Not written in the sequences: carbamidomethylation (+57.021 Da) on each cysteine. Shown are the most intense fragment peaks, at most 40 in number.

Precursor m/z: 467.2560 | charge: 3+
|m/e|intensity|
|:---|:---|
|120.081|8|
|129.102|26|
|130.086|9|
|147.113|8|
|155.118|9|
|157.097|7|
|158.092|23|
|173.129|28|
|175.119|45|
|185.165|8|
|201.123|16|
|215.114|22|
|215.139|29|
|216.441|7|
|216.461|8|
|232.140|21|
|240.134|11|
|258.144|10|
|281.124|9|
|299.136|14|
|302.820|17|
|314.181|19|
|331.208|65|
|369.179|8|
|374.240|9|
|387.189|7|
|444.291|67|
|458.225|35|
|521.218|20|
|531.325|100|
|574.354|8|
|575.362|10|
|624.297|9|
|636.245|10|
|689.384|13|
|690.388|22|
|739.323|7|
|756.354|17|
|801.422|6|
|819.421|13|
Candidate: KEEAPSNLSIVGR (0.99)
Matched intensity: 73% | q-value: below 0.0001 | Precursor neutral mass: 1398.746 Da | Residues the ladder does not order: K1-E2, P5-N7
Assignments:
| m/z | ion |
|---|---|
| 129.102 | int(VG-CO) |
| 157.097 | int(VG) |
| 158.092 | y1-NH3 |
| 173.129 | int(LS-CO) |
| 175.119 | y1 |
| 201.123 | int(LS) |
| 215.114 | y2-NH3 |
| 232.140 | y2 |
| 240.134 | b2-H2O |
| 258.144 | b2 |
| 281.124 | int(PSN-H2O) |
| 299.136 | int(PSN) |
| 314.181 | y3-NH3 |
| 331.208 | y3 |
| 369.179 | b3-H2O |
| 387.189 | b3 |
| 444.291 | y4 |
| 458.225 | b4 |
| 531.325 | y5 |
| 624.297 | b6-H2O |
| 739.323 | b7-NH3 |
| 756.354 | b7 |

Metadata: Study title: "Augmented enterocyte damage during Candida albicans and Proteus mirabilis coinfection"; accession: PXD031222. Organisms in this study: Candida albicans and Proteus mirabilis HI4320. The sample: strain: HI4320; medium: KBM cell culture medium; treatment: none (unconditioned medium); time: 5 h. Peptides were produced with trypsin as the protease. Acquisition instrument: Q Exactive HF.